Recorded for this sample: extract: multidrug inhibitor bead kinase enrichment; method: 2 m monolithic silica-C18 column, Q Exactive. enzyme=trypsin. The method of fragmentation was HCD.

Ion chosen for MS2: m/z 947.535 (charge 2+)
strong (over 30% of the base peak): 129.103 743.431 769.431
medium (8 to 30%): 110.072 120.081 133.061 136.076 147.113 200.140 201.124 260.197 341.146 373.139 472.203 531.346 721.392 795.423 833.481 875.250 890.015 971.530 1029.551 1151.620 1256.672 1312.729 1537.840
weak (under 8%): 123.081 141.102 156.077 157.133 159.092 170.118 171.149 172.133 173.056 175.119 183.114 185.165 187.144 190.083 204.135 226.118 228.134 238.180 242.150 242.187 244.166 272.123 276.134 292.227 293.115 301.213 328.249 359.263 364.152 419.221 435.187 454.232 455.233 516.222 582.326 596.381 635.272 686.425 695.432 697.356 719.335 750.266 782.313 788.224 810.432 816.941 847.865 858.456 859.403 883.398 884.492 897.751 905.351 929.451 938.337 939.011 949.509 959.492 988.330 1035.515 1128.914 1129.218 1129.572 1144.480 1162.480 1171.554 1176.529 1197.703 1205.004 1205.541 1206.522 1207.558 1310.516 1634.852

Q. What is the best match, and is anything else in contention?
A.
- DIKPQN[+0.9840]LLLDPDTAVLK | 0.99

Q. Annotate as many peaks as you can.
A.
ion	m/z
y_1-H2O	129.10
y_1	147.11
a_2	201.12
y_2-H2O	242.19
y_2	260.20
int(PQN[+0.9840])	341.15
y_3	359.26
int(PQN[+0.9840]L)	454.23
y_5	531.35
b_5	582.33
b_6	697.36
y_7	743.43
y_14++	769.43
b_7	810.43
y_15++	833.48
y_8	858.46
y_16++	890.02
p-NH3++	939.01
y_9	971.53
b_10	1151.62
y_11	1197.70
y_12	1312.73
y_14	1537.84
b_15	1634.85

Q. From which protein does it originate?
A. Glycogen synthase kinase-3 beta (GSK3B, P49841), residues 181 to 197.